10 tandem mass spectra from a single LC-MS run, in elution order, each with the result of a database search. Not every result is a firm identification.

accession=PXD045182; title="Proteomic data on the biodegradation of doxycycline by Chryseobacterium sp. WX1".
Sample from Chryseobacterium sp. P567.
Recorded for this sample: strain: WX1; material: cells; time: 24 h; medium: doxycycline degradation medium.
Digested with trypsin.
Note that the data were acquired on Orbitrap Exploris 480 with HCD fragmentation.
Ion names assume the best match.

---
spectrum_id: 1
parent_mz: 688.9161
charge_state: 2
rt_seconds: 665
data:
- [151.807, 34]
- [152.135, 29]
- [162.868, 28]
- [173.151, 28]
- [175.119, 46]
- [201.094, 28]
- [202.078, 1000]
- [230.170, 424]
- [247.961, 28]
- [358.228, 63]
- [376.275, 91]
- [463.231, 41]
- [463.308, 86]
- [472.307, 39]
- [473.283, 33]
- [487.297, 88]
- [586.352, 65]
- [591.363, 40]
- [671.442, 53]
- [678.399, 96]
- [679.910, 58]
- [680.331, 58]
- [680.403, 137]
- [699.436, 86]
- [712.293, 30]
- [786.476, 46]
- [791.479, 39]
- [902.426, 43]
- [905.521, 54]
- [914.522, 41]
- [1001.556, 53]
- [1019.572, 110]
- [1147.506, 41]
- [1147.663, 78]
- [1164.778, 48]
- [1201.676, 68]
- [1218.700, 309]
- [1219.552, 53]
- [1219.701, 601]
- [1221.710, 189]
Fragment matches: 230.17 -> intact tag | 376.28 -> y1 | 463.31 -> y2 | 472.31 -> b2 | 586.35 -> b3 | 591.36 -> y3 | 671.44 -> a4 | 678.40 -> y4 | 679.91 -> precursor-H2O^2 | 680.40 -> precursor-NH3^2 | 699.44 -> b4 | 786.48 -> b5 | 791.48 -> y5 | 905.52 -> y6 | 914.52 -> b6 | 1001.56 -> b7 | 1019.57 -> y7
Ranking:
1) K(tmt)NNLSQSK(tmt)	favoured
2) (tmt)-KNNLSQSK(tmt)	outside chance
The peaks do not settle the modification site.

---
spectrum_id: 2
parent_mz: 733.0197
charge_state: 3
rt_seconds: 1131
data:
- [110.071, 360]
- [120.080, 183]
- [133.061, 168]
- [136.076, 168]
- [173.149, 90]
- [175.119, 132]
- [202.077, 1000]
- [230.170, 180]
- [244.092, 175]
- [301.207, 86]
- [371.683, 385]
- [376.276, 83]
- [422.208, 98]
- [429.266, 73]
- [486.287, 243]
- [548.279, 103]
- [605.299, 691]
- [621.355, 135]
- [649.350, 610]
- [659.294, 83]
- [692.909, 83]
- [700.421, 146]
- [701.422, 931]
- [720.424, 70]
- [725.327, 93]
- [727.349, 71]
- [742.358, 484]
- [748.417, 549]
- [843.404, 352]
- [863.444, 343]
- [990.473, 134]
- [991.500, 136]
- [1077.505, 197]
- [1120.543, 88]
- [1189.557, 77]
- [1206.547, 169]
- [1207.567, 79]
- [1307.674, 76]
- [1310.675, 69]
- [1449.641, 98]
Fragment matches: 110.07 -> imm. H | 120.08 -> imm. F | 136.08 -> imm. Y | 175.12 -> y1 | 230.17 -> intact tag | 244.09 -> internal N(deam)Q | 301.21 -> b1 | 371.68 -> y7^2 | 422.21 -> y8^2 | 429.27 -> b2 | 486.29 -> b3 | 548.28 -> y5 | 605.30 -> y6 | 621.36 -> a4 | 649.35 -> b4 | 659.29 -> y12-NH3^2 | 720.42 -> a5 | 725.33 -> y13^2 | 727.35 -> precursor-NH3^3 | 742.36 -> y7 | 748.42 -> b5 | 843.40 -> y8 | 863.44 -> b6 | 990.47 -> y9 | 991.50 -> b7 | 1077.51 -> y10 | 1120.54 -> b8 | 1189.56 -> b9-H2O | 1206.55 -> y11 | 1207.57 -> b9 | 1449.64 -> y13
Ranking:
1) (tmt)-AQGYVN(deam)QESFTHGSSAQR	secure
Chemical formula: C90[13C]4H142N27[15N]O33
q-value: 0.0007

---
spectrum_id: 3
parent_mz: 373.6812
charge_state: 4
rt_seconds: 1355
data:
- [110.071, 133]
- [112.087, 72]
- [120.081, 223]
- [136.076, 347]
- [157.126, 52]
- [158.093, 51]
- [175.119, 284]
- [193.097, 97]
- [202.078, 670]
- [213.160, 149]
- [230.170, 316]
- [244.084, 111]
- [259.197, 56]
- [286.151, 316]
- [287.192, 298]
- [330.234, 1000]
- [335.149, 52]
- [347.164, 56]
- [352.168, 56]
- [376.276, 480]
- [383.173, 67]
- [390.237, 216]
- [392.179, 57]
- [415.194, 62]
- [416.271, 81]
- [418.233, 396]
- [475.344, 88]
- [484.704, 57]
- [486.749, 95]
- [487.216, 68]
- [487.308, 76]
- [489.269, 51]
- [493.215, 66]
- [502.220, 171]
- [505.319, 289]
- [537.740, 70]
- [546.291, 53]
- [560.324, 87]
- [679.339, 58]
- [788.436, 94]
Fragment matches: 112.09 -> imm. R-NH3 | 136.08 -> imm. Y | 158.09 -> y1-NH3 | 175.12 -> y1 | 230.17 -> intact tag | 259.20 -> a1 | 286.15 -> y2-H2O | 287.19 -> b1 | 390.24 -> a2 | 415.19 -> y3-NH3 | 418.23 -> b2 | 489.27 -> b3 | 537.74 -> y9^2 | 546.29 -> b4
Ranking:
1) (tmt)-GMAGYSELQER + a sodium ion in place of a proton (+21.982 Da) (site open)	probable

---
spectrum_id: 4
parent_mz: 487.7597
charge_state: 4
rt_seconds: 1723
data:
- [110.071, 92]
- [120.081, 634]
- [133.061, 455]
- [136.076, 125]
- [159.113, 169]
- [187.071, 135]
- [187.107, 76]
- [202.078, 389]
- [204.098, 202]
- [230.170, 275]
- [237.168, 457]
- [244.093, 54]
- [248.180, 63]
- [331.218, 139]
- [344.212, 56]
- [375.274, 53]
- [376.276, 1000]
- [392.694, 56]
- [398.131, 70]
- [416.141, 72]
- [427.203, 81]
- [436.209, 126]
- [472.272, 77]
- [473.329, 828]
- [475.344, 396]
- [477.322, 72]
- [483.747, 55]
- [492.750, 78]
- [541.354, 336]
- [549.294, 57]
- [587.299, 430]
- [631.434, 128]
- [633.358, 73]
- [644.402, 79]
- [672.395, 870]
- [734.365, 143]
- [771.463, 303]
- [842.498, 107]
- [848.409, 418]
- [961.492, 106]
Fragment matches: 120.08 -> imm. F | 230.17 -> intact tag | 237.17 -> y2^2 | 244.09 -> internal QD | 344.21 -> b1 | 376.28 -> y1 | 416.14 -> internal QN(deam)GD | 472.27 -> b2 | 473.33 -> y2 | 587.30 -> b3 | 734.37 -> b4 | 848.41 -> b5 | 961.49 -> b6
Ranking:
1) (tmt)-NQDFNIQN(deam)GDVPK(tmt)	probable
Chemical formula: C79[13C]8H136N20[15N]2O28

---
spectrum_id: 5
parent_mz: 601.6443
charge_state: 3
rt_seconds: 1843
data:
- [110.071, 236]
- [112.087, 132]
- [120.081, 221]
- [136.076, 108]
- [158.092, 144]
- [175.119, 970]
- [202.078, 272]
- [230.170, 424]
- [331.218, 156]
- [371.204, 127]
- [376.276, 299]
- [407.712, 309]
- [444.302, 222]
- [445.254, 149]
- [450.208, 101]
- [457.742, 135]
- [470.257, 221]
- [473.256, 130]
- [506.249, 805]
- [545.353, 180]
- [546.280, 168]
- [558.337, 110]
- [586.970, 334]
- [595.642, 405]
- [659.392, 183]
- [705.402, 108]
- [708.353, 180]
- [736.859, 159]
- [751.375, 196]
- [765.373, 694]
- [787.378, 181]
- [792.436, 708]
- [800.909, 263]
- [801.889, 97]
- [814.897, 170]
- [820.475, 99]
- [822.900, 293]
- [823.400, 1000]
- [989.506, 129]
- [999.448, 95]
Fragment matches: 112.09 -> imm. R-NH3 | 120.08 -> imm. F | 158.09 -> y1-NH3 | 175.12 -> y1 | 230.17 -> intact tag | 331.22 -> b1 | 371.20 -> y3-NH3 | 444.30 -> b2 | 445.25 -> y4 | 545.35 -> b3 | 558.34 -> y5 | 595.64 -> precursor-H2O^3 | 659.39 -> b4 | 705.40 -> y6 | 736.86 -> y13^2 | 792.44 -> y7 | 999.45 -> y9-NH3
Ranking:
1) (tmt)-TLTNQSDSFLGNVR, carrying a sodium ion in place of a proton (+21.982 Da) at an undetermined site	probable

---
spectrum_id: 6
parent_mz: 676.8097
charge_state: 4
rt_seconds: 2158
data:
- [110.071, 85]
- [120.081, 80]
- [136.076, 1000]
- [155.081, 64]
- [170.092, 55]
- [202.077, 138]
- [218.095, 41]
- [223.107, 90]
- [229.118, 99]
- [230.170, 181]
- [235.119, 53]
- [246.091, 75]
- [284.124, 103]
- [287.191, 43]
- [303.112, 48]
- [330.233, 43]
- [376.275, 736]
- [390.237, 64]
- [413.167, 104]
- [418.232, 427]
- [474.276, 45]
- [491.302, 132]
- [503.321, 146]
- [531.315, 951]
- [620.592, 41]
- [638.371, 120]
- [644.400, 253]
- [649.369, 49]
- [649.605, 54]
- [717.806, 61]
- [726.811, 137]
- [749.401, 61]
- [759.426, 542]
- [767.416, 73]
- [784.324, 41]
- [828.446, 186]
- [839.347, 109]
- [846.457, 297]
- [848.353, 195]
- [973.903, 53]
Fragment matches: 120.08 -> imm. F | 136.08 -> imm. Y | 155.08 -> internal PG | 229.12 -> internal ID | 230.17 -> intact tag | 287.19 -> b1 | 376.28 -> y1 | 390.24 -> a2 | 418.23 -> b2 | 474.28 -> y2-NH3 | 491.30 -> y2 | 503.32 -> a3 | 531.32 -> b3 | 638.37 -> y3 | 644.40 -> b4 | 717.81 -> y10-H2O^2 | 726.81 -> y10^2 | 749.40 -> y4-H2O | 759.43 -> b5 | 767.42 -> y4 | 784.32 -> y11^2 | 828.45 -> b6-H2O | 839.35 -> y13-H2O^2 | 846.46 -> b6 | 848.35 -> y13^2
Ranking:
1) (tmt)-GMIIDSYGADSNYPGEEFDK(tmt) with a calcium ion in place of two protons (+37.947 Da); the site is not settled	probable

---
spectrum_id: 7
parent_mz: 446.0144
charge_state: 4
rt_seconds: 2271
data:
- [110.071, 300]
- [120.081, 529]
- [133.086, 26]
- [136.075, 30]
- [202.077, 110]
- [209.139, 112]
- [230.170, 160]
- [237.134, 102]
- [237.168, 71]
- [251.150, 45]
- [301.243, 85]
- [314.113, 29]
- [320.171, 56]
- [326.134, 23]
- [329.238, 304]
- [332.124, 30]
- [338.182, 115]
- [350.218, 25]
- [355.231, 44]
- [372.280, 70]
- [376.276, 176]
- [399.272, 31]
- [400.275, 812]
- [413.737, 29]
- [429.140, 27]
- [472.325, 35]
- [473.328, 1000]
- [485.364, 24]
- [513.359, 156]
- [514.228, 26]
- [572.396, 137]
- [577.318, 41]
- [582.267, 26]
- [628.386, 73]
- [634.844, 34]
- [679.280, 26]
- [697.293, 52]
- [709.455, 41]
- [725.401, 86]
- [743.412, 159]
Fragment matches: 110.07 -> imm. H | 120.08 -> imm. F | 209.14 -> internal HV-CO | 230.17 -> intact tag | 237.13 -> internal HV | 237.17 -> y2^2 | 251.15 -> internal IH | 301.24 -> a1 | 314.11 -> internal DFS(-h2o)-H2O | 320.17 -> internal S(-h2o)IH | 329.24 -> b1 | 332.12 -> internal DFS(-h2o) | 350.22 -> internal IHV | 355.23 -> y4^2 | 372.28 -> a2 | 376.28 -> y1 | 400.28 -> b2 | 473.33 -> y2 | 485.36 -> a3 | 513.36 -> b3 | 572.40 -> y3 | 628.39 -> b4 | 634.84 -> y9^2 | 709.46 -> y4 | 725.40 -> b5-H2O | 743.41 -> b5
Ranking:
1) (tmt)-VALDDFS(-h2o)IHVPK(tmt)	favoured
2) (tmt)-VALDD(-h2o)FSIHVPK(tmt)	outside chance
The peaks do not settle the modification site.

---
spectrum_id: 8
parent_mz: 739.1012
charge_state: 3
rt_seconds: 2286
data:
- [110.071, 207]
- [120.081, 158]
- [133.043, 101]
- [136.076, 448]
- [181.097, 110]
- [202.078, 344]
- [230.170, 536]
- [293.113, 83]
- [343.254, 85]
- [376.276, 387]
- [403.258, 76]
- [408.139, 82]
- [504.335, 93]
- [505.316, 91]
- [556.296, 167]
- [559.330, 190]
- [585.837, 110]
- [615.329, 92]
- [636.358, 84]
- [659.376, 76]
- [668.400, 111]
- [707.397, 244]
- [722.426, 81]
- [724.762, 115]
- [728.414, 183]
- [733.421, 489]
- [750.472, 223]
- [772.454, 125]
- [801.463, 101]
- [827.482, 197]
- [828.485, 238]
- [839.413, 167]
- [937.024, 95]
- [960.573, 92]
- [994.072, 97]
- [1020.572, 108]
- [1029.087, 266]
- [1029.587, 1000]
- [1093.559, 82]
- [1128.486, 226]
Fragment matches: -
Ranking: not identified

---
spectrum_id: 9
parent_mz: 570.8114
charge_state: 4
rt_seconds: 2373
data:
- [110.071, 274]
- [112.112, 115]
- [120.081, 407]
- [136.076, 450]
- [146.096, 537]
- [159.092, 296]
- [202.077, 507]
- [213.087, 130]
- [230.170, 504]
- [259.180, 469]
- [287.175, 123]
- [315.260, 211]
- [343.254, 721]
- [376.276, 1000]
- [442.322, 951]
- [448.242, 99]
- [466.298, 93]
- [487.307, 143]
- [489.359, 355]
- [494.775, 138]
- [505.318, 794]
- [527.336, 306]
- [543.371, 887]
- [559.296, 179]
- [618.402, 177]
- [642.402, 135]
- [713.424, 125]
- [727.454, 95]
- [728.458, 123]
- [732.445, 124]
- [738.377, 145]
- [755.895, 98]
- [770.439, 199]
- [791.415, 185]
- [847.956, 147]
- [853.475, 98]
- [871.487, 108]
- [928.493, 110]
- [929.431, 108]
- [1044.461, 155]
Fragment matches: 136.08 -> imm. Y | 159.09 -> imm. W | 230.17 -> intact tag | 315.26 -> a1 | 343.25 -> b1 | 376.28 -> y1 | 487.31 -> y2-H2O | 505.32 -> y2 | 527.34 -> b3 | 618.40 -> y3 | 713.42 -> b4 | 732.45 -> y4 | 755.90 -> y11^2 | 770.44 -> b5 | 853.48 -> b6-H2O | 871.49 -> b6
Ranking:
1) (tmt)-LP(ox)AWGTYTLDGQNLEK(tmt)	uncertain
2) (tmt)-LPAW(ox)GTYTLDGQNLEK(tmt)	outside chance
The peaks do not settle the modification site.

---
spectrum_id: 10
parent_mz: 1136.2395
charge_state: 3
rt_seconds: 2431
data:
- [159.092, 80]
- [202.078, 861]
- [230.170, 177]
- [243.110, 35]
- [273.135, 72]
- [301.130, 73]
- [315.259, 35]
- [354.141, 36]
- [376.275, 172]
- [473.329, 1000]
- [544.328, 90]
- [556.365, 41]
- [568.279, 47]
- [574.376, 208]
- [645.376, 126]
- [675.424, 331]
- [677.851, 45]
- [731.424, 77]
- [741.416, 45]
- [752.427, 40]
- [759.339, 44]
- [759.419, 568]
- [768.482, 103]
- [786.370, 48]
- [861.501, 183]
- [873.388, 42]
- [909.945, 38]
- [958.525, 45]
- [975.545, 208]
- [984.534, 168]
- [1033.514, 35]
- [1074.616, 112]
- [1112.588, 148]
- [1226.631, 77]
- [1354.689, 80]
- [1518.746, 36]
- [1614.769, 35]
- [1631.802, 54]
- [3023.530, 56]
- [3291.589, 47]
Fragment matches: 159.09 -> imm. W | 230.17 -> intact tag | 243.11 -> internal QN | 273.14 -> internal NW-CO | 301.13 -> internal NW | 315.26 -> a1 | 376.28 -> y1 | 473.33 -> y2 | 544.33 -> b3 | 556.37 -> y3-H2O | 574.38 -> y3 | 645.38 -> b4 | 675.42 -> y4 | 731.42 -> a5 | 741.42 -> b5-H2O | 759.34 -> internal PQQNQY | 759.42 -> b5 | 861.50 -> y5 | 958.53 -> y6-NH3 | 975.55 -> y6 | 984.53 -> b7 | 1074.62 -> y7 | 1112.59 -> b8 | 1226.63 -> b9 | 1354.69 -> b10 | 1614.77 -> b12-NH3 | 1631.80 -> b12
Ranking:
1) (tmt)-LSNTNPQQNQYNWGTN(deam)ELVNWTTPK(tmt)	favoured
2) (tmt)-LSNTNPQQNQYN(deam)WGTNELVNWTTPK(tmt)	outside chance